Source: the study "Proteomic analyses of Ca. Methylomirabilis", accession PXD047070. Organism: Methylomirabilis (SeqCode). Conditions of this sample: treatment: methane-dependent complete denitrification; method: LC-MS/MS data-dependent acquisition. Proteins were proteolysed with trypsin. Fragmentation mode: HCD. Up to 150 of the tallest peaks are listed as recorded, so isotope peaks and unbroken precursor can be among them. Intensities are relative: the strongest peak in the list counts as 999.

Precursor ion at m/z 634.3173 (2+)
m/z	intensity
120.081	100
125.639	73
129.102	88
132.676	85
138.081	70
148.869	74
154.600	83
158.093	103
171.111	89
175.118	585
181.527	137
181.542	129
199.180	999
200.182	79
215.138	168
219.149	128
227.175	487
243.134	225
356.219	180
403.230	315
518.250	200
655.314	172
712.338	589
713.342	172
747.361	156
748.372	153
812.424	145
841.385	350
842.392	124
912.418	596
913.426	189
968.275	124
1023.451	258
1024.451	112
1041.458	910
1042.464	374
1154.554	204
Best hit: ILEAEGHDLDR [0.99]
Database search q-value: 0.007
Termini: one end was not made by the enzyme
Stretches of unproven order: L9-D10
Identified fragments: [(175.118, "y1 +R"), (403.230, "y3 +LD"), (518.250, "y4 +D"), (655.314, "y5 +H"), (712.338, "y6 +G"), (841.385, "y7 +E"), (912.418, "y8 +A"), (1041.458, "y9 +E"), (1154.554, "y10 +L"), (227.175, "b2 +IL"), (356.219, "b3 +E"), (158.093, "y1-NH3"), (1023.451, "y9-H2O"), (199.180, "a2"), (215.138, "internal-LE-CO"), (243.134, "internal-LE"), (200.182, "a2 M+1"), (713.342, "y6 M+1"), (842.392, "y7 M+1"), (913.426, "y8 M+1"), (1024.451, "y9-H2O M+1"), (1042.464, "y9 M+1")]